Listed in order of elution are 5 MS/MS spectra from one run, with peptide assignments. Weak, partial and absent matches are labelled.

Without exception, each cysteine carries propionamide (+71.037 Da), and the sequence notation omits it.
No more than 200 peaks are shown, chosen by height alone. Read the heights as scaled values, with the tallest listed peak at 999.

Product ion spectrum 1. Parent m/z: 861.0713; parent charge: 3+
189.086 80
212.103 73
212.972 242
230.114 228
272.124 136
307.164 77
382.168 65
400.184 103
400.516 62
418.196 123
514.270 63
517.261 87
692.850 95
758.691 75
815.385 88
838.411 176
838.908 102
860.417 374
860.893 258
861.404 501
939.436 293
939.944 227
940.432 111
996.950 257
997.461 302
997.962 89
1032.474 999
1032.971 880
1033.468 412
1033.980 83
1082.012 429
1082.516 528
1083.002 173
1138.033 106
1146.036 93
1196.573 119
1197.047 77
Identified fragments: y4 (514.270) | y7 +TAE (815.385) | y12²⁺ (692.850) | y14²⁺ +YQ (838.411) | y16²⁺ +SD (939.436) | y17²⁺ +D (996.950) | y18²⁺ +A (1032.474) | y19²⁺ +V (1082.012) | y20²⁺ +Q (1146.036) | y21²⁺ +T (1196.573) | b2 +ST (189.086) | b4 +TQ (418.196) | b5 +V (517.261) | b3-H2O (272.124) | b4-H2O (400.184) | int TQ-H2O (212.103) | int TQ (230.114) | y14²⁺ iso1 (838.908) | y16²⁺ iso1 (939.944) | y18²⁺ iso1 (1032.971) | y18²⁺ iso2 (1033.468) | y19²⁺ iso1 (1082.516)
Peptide: STTQVADSDYQRGENLTAENQPR isolated at M+1 (confidence 90%)
Source protein: Exocyst complex component Sec8 (EXOC4, A6QLD1) | Observed mass: 2580.192 Da (M+1 peak)

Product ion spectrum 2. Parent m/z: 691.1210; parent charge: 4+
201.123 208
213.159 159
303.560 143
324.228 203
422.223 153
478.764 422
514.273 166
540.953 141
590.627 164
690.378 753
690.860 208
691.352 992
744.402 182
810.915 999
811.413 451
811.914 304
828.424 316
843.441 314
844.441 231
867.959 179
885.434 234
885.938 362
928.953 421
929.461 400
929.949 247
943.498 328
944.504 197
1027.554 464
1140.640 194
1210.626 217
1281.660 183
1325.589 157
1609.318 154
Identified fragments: y10 (1210.626) | y11 +A (1281.660) | y14²⁺ +PNQ (810.915) | y14³⁺ (540.953) | b7 (843.441) | b7²⁺ (422.223) | b8²⁺ +L (478.764) | b9 +A (1027.554) | b9²⁺ (514.273) | b10 +L (1140.640) | y8-NH3 (943.498) | y14²⁺ iso1 (811.413) | y14²⁺ iso2 (811.914) | b7 iso1 (844.441) | y8-NH3 iso1 (944.504)
Peptide: SM(ox)LRPLELALPNQASYSENEILKK isolated at M+1 (confidence 90%)
Source protein: Uveal autoantigen with coiled-coil domains and ankyrin repeats protein (UACA, Q8HYY4) | Observed mass: 2760.455 Da (M+1 peak)

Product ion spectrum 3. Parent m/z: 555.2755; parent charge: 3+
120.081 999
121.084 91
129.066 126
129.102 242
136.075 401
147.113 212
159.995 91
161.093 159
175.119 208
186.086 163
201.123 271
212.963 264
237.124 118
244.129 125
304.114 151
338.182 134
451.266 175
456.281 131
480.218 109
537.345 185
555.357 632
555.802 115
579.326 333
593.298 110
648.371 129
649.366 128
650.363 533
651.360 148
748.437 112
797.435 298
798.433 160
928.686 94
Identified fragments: y1 +R (175.119) | y2 +Y (338.182) | y3 +L (451.266) | y4 +Q (579.326) | y5 +A (650.363) | y6 +F (797.435) | b3 +TSD (304.114) | a2 (161.093) | int GQ (186.086) | immonium F (120.081) | immonium Y (136.075) | immonium F iso1 (121.084) | y6 iso1 (798.433)
Peptide: TSDITYGQFAQLYR isolated at M+1 (confidence 99%)
Source protein: 1-phosphatidylinositol 4,5-bisphosphate phosphodiesterase gamma-1 (PLCG1, P08487) | Observed mass: 1662.805 Da (M+1 peak)

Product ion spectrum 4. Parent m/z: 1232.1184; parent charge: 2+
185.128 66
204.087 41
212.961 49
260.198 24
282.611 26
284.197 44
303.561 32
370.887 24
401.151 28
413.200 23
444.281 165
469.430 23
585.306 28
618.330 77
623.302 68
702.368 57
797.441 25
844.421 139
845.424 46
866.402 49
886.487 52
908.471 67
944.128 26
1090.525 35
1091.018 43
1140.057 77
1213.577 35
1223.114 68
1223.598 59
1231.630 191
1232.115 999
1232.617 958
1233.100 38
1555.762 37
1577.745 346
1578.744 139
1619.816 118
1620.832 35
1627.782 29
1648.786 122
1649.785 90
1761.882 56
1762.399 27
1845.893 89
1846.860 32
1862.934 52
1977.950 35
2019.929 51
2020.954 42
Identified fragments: y2 +LK (260.198) | y4 +PS (444.281) | y5 +C (618.330) | y7 +PE (844.421) | y14 (1577.745) | y15 +A (1648.786) | y16 +L (1761.882) | y17 +T (1862.934) | y18 +D (1977.950) | y20²⁺ +TT (1090.525) | y21²⁺ +V (1140.057) | b2 +AI (185.128) | b3 +V (284.197) | b7 (702.368) | b9 +LA (886.487) | b16 (1619.816) | b18 +PE (1845.893) | b19 +C (2019.929) | y11-NH3 (1213.577) | b8-H2O (797.441) | p-H2O²⁺ (1223.114) | p-NH3²⁺ (1223.598) | p²⁺ (1232.115) | int PEC (401.151) | y7 iso1 (845.424) | y20²⁺ iso1 (1091.018) | p²⁺ iso1 (1232.617) | y14 iso1 (1578.744) | b16 iso1 (1620.832) | y15 iso1 (1649.785)
Peptide: AIVTTDTLAPEVESVAPECPSLK with a sodium ion in place of a proton (+21.982 Da) (unlocalised) (confidence 90%)
Source protein: Acyl-coenzyme A synthetase ACSM1, mitochondrial (ACSM1, Q9BEA2) | Observed mass: 2462.222 Da

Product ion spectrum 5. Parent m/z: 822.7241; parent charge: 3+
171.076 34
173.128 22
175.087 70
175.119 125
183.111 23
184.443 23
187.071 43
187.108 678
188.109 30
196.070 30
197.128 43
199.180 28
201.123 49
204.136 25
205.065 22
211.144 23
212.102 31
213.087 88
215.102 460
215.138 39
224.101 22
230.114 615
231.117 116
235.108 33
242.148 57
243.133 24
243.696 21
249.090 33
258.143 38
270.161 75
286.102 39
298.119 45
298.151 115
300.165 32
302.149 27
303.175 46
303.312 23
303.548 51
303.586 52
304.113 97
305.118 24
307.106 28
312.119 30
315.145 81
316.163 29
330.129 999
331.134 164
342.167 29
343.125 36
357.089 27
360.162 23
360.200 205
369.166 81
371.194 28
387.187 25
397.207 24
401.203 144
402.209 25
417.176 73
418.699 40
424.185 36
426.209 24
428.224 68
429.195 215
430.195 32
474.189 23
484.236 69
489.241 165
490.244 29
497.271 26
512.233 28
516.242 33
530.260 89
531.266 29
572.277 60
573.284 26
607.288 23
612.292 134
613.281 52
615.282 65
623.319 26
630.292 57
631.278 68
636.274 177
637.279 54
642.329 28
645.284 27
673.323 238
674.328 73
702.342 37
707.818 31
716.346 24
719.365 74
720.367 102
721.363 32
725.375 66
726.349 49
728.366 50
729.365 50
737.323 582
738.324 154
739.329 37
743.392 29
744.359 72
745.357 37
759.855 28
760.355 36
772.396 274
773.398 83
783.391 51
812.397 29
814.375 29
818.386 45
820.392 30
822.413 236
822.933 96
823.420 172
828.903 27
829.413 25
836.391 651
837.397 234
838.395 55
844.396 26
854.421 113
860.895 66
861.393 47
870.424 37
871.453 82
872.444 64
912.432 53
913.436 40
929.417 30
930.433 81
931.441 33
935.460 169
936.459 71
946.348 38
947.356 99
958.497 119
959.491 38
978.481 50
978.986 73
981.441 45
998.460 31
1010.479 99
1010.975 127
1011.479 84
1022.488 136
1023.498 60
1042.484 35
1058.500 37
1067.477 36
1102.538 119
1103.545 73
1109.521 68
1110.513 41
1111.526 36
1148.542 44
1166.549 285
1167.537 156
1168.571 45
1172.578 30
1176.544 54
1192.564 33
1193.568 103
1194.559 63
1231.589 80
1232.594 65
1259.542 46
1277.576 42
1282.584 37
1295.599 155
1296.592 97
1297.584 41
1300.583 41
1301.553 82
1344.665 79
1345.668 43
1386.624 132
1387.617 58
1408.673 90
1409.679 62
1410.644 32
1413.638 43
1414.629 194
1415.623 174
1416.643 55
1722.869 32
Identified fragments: y1 +R (175.119) | y2 +Q (303.175) | y3 +G (360.200) | y4 +E (489.241) | y5 +M(ox) (636.274) | y6 +T (737.323) | y6²⁺ (369.166) | y7 +V (836.391) | y7²⁺ (418.699) | y8 +V (935.460) | y9 +S (1022.488) | y10 +S (1109.521) | y11 +G (1166.549) | y12 +E (1295.599) | y13 +L (1408.673) | b2 +DV (215.102) | b3 +D (330.129) | b4 +V (429.195) | b5 +W(ox) (631.278) | b6 +L (744.359) | b7 +W (930.433) | b8 +Q (1058.500) | y5-CH4SO (572.277) | y6-CH4SO (673.323) | y6-H2O²⁺ (360.162) | y7-CH4SO (772.396) | y7-H2O (818.386) | y9-CH4SO (958.497) | y11-H2O (1148.542) | y12-CH4SO (1231.589) | y12-H2O (1277.576) | y13-CH4SO (1344.665) | y14-H2O²⁺ (759.855) | y14-NH3²⁺ (760.355) | y17-H2O²⁺ (1010.479) | b3-H2O (312.119) | b6-H2O (726.349) | b7-H2O (912.432) | a2 (187.108) | a4 (401.203) | int VT-CO (173.128) | int VT-H2O (183.111) | int EG (187.071) | int VT (201.123) | int LE-CO (215.138) | int QL (242.148) | int LE (243.133) | int TM(ox) (249.090) | int VW(ox) (302.149) | int WQ (315.145) | int W(ox)L (316.163) | int QLE (371.194) | int LEGS (387.187) | int DVW(ox) (417.176) | int VDVW(ox) (516.242) | int DVW(ox)L (530.260) | a2 iso1 (188.109) | b3 iso1 (331.134) | a4 iso1 (402.209) | b4 iso1 (430.195) | y4 iso1 (490.244) | int DVW(ox)L iso1 (531.266) | y5-CH4SO iso1 (573.284) | y5 iso1 (637.279) | y6-CH4SO iso1 (674.328) | y6 iso1 (738.324) | y6 iso2 (739.329) | b6 iso1 (745.357) | y7-CH4SO iso1 (773.398) | y7 iso1 (837.397) | y7 iso2 (838.395) | b7-H2O iso1 (913.436) | b7 iso1 (931.441) | y8 iso1 (936.459) | y17-H2O²⁺ iso1 (1010.975) | y17-H2O²⁺ iso2 (1011.479) | y9 iso1 (1023.498) | y12-CH4SO iso1 (1232.594) | y12 iso1 (1296.592) | y12 iso2 (1297.584) | y13-CH4SO iso1 (1345.668) | y13 iso1 (1409.679)
Peptide: DVDVW(ox)LWQLEGSSVVTM(ox)EGQR (confidence 65%); DVDVWLW(ox)QLEGSSVVTM(ox)EGQR (confidence 10%)
Same sequence; the site is what is uncertain.
Observed mass: 2465.150 Da

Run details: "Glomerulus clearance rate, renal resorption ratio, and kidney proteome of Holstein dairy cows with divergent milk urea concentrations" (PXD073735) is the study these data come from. The specimen is from Bos taurus. Sample details: strain: German Holstein; material: kidney cortex and medulla; medium: total mixed ration, 15% crude protein. Protease: trypsin. MS instrument: Q Exactive HF.